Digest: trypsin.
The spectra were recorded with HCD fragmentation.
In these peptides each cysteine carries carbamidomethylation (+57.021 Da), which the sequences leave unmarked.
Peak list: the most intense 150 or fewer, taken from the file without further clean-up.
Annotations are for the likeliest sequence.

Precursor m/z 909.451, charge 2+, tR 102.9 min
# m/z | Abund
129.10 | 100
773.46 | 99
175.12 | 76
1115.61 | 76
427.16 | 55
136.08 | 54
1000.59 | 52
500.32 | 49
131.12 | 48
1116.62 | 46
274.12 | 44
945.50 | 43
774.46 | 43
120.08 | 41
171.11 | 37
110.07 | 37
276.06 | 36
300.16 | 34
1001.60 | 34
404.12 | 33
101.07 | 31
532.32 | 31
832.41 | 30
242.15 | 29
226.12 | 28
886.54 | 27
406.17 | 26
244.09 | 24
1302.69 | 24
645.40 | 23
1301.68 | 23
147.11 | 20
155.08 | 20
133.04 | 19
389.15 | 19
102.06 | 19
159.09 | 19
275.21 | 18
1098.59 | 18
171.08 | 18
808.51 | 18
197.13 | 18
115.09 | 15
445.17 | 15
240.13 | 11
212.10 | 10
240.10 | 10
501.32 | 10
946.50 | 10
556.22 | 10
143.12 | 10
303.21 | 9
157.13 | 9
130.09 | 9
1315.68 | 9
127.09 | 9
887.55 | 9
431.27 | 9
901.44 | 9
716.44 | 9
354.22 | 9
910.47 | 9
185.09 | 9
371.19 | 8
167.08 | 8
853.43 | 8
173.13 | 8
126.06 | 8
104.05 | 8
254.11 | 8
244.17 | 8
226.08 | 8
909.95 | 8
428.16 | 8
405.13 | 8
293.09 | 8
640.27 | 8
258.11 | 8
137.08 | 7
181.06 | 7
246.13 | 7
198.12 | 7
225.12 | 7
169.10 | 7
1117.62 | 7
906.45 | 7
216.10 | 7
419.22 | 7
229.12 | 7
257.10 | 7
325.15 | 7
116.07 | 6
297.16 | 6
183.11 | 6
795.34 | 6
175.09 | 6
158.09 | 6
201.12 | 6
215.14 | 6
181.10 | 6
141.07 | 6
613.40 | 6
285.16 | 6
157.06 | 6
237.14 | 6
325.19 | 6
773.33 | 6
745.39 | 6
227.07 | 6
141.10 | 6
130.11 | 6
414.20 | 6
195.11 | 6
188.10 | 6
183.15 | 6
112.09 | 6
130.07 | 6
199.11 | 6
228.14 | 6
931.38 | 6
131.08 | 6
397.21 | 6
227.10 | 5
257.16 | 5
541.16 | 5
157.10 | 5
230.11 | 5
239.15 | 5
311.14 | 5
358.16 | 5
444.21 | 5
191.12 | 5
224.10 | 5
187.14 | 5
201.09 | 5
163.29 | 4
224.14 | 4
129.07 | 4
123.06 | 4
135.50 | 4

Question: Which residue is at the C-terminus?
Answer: Arginine, i.e. R.

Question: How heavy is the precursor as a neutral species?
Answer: 1816.887 Da, where the mass equals 2 times (m/z − 1.00728).

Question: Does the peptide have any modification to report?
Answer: No, none.

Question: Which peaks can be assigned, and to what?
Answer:
y1+	175.12
y2+	303.21
y3+	431.27
y4+	532.32
y5+	645.40
y6+	716.44
y7+	773.46
y8+	886.54
y9+	1000.59
y10+	1115.61
y11+	1301.68
b2+	274.12
b3+	389.15
y1-NH3+	158.09
y10-NH3+	1098.59
a2+	246.13
internal LGA	242.15
internal NLG	285.16
internal CDQ	404.12
immonium Q	101.07
immonium R-NH3	112.09
immonium C(cam)	133.04
immonium W	159.09
internal CDQ isotope	405.13
y7+ isotope	774.46
y8+ isotope	887.55
y9+ isotope	1001.60
y10+ isotope	1116.62
y10+ 2nd isotope	1117.62
y11+ isotope	1302.69

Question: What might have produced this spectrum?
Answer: ICDQWDNLGALTQKR
How sure: near certain

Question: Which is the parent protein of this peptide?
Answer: Alpha-actinin-1 (ACTN1, P12814), residues 479 to 493.